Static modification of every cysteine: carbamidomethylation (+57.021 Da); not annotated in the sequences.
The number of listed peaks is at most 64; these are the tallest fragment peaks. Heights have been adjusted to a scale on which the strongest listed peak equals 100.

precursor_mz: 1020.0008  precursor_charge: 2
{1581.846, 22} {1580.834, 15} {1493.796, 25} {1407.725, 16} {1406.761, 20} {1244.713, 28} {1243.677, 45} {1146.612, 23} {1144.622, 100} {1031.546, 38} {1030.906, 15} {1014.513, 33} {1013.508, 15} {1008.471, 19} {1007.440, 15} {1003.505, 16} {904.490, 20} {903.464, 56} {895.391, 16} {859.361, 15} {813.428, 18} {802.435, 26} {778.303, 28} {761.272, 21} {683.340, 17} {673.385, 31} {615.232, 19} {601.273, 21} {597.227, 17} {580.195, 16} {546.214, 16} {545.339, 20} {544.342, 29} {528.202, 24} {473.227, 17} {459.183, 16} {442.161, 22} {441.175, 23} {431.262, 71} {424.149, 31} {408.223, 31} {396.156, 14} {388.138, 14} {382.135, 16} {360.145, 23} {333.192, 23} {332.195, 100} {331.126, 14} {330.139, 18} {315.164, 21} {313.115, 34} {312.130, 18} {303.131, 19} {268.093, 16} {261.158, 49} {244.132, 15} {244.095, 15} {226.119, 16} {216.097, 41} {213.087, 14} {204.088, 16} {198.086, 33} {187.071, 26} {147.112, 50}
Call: Q[Deamidated]GGSQSSYVLQTEELVANK 95%
PTMs: deamidation on Q1
Mass error: +0.8 ppm
Intensity explained: 68%
Backbone bonds with an ion: 17 of 18
Protein: Semenogelin-1 (SEMG1, P04279)
Protein's organism: Homo sapiens
Neutral mass: 2037.987 Da
Residues whose order the peaks leave open: Q1-G2
Peaks accounted for:
y1 147.112
b2 187.071
a3 216.097
b3 244.095
y2-NH3 244.132
y2 261.158
a4 303.131
b4-H2O 313.115
y3-NH3 315.164
b4 331.126
y3 332.195
int(TEE) 360.145
y4 431.262
b5-H2O 441.175
b5-NH3 442.161
b5 459.183
int(TEEL) 473.227
b6-H2O 528.202
y5 544.342
b6 546.214
b7-H2O 615.232
y6 673.385
b8-H2O 778.303
y7 802.435
b9 895.391
y8 903.464
b10 1008.471
y9-H2O 1013.508
y9-NH3 1014.513
y9 1031.546
y10 1144.622
y11 1243.677
y12 1406.761
y13 1493.796
y14 1580.834
y14+i 1581.846

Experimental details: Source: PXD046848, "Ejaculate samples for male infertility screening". The sample material stems from Homo sapiens. Recorded for this sample: material: spermatozoa; clinical group: healthy normozoospermic fertile. Digestion enzyme: trypsin. The experiment used Q Exactive HF as its mass spectrometer.